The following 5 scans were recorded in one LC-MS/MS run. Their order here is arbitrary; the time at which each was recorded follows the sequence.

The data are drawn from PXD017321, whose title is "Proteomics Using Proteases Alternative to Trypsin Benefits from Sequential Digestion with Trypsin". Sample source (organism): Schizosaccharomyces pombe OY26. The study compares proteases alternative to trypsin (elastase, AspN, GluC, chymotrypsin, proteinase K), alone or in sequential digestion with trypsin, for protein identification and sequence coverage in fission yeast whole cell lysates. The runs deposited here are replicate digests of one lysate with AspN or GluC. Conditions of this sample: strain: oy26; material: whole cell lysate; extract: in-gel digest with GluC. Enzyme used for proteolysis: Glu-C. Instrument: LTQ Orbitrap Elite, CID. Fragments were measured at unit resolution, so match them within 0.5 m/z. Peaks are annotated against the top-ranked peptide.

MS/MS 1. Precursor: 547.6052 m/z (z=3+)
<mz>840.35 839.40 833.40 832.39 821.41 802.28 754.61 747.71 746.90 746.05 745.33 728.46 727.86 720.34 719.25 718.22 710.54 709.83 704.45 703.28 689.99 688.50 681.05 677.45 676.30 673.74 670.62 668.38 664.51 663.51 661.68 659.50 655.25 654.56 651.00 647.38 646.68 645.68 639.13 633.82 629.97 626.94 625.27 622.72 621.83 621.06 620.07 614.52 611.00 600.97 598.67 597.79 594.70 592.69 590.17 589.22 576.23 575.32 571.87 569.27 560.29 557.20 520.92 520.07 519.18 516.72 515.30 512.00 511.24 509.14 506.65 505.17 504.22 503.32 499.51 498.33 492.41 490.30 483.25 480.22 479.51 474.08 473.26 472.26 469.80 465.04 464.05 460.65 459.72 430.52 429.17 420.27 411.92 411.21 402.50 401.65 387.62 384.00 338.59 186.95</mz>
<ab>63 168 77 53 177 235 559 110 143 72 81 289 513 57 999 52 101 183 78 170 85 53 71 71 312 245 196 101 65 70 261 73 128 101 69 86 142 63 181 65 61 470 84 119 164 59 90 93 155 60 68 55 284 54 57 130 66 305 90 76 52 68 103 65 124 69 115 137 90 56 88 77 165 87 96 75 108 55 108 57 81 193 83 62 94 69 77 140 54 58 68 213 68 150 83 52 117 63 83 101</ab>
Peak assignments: b14++ = 754.61, y13++ = 727.86, y6 = 676.30, y5 = 575.32, b8 = 802.28, y7++ = 420.27, b7 = 703.28, y7 = 839.40, y4 = 504.22, b9++ = 483.25, b2 = 186.95, y8++ = 469.80, y11++ = 620.07, b13++ = 689.99, b7 isotope = 704.45, y6 isotope = 677.45, y5 isotope = 576.23, y7 isotope = 840.35, b8++ = 401.65
Call: GEDTTKAVYTAKLED 99%
Eluted at 58.6 min

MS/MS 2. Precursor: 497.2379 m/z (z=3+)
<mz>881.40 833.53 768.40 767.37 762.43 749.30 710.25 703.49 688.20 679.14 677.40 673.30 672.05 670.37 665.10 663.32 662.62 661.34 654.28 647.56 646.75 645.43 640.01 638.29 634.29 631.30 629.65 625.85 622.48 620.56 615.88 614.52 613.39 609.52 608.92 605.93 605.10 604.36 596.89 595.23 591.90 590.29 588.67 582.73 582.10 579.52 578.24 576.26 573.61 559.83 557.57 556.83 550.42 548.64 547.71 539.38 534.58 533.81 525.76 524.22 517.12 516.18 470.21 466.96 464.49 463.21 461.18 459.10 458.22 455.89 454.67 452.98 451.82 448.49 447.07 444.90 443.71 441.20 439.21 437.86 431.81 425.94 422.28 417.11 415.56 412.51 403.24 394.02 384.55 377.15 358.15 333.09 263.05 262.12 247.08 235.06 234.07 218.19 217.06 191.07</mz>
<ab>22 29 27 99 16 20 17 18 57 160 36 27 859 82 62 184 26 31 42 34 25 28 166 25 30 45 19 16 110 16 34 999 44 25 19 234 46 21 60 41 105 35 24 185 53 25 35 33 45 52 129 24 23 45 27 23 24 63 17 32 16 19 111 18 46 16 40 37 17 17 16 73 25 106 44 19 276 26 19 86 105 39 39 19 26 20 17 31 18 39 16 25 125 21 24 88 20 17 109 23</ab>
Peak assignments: y11++ = 614.52, y12++ = 672.05, b12++ = 679.14, y10++ = 557.57, b2 = 263.05, b11++ = 622.48, y8++ or y12+++ = 448.49, y7 = 767.37, a2 = 235.06, b5 = 595.23, b3 = 377.15, b4 = 524.22, y7 isotope = 768.40, y2 = 247.08, b8 = 881.40
Call: FDNFAKGTKSM(+15.99)LD 99%
Eluted at 56.1 min

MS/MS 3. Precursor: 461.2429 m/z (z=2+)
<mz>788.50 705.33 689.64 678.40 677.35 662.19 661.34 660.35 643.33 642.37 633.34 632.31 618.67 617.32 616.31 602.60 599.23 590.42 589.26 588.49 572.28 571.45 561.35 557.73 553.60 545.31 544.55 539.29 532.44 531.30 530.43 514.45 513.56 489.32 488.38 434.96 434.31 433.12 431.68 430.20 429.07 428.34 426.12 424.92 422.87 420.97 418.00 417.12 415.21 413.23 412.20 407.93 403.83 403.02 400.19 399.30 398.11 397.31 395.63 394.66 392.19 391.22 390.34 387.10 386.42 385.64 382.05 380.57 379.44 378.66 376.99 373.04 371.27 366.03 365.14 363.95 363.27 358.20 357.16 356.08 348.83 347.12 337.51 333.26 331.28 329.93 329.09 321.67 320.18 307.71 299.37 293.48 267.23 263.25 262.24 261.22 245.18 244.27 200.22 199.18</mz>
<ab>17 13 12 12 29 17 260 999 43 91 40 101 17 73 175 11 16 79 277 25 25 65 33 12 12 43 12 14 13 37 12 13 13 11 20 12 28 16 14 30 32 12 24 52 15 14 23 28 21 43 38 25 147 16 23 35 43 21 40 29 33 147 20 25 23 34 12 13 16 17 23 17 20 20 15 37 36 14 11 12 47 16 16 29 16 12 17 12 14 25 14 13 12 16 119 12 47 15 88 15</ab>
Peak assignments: b6 = 660.35, b5 = 589.26, b6 isotope = 661.34, b3 = 391.22, y2 = 262.24, a6 = 632.31, b6-H2O = 642.37, b5 isotope = 590.42, y5 = 531.30, a3 = 363.27, b3 isotope = 392.19, a5 = 561.35, y3 = 333.26, y4 = 434.31, y5 isotope = 532.44
Call: RYAPTAKD 99%
Eluted at 30.1 min

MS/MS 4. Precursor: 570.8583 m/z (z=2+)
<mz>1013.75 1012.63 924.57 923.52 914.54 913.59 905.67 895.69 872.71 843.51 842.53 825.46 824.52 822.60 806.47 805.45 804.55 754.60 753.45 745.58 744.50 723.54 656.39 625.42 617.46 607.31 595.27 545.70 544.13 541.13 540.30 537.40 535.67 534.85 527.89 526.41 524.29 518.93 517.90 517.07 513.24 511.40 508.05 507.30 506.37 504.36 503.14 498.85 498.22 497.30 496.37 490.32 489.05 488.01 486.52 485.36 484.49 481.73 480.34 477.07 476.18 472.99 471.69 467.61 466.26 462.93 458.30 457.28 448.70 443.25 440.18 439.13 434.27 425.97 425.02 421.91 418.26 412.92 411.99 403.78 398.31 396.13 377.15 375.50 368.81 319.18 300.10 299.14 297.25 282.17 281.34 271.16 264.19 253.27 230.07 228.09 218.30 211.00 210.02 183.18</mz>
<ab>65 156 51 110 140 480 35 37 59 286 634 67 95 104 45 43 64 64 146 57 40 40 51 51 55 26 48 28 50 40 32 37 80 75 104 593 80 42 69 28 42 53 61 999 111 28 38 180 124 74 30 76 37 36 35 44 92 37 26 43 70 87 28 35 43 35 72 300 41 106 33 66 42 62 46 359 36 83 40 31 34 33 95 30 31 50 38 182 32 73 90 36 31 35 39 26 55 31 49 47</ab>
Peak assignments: y11++ or b6-NH3 = 507.30, y9 = 842.53, b11++ = 526.41, y10 = 913.59, y9++ = 421.91, y10++ = 457.28, y9 isotope = 843.51, b3 = 299.14, y11 = 1012.63, y10 isotope = 914.54, b6-H2O = 506.37, b10 = 923.52, b9 = 822.60, y9-H2O = 824.52, b3-H2O = 281.34, y9-H2O++ = 412.92, b6 = 524.29, y11 isotope = 1013.75, b9-H2O = 804.55, y6 = 617.46, b10 isotope = 924.57, y3 = 319.18, b8 = 723.54, y4 = 418.26, a3 = 271.16, b10-H2O = 905.67
Call: KVAPGAAKVTKA 99%
Eluted at 30.5 min

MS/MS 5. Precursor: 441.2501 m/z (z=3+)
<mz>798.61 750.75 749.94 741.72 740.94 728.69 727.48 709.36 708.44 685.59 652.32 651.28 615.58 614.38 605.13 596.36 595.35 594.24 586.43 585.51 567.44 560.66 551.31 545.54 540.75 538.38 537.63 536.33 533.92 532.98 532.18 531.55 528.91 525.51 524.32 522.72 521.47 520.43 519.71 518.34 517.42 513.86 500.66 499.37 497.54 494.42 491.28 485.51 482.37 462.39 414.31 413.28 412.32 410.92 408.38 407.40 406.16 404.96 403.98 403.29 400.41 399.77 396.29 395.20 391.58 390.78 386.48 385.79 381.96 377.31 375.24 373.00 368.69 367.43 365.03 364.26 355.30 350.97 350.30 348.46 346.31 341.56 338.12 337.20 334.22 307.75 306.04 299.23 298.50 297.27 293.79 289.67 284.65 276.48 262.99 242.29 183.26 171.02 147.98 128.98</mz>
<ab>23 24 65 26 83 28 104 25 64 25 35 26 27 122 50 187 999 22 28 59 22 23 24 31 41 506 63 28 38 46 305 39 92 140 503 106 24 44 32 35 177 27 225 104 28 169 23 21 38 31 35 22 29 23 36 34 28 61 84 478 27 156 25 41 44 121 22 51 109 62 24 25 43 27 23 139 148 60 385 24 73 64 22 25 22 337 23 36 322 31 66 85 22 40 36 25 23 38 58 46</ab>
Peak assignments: y5 = 595.35, y4 = 524.32, y7++ = 403.29, b6++ = 307.75, y5 isotope = 596.36, b5 = 517.42, b8++ = 399.77, y4 isotope = 525.51, b7++ = 364.26, b6 = 614.38, b8-H2O++ = 390.78, b5-H2O = 499.37, b7 = 727.48, y6 = 708.44, b5 isotope = 518.34, b4-H2O = 412.32, y6 isotope = 709.36, b2 = 242.29
Call: LKSTSPLAVKYD 99%
Eluted at 58.2 min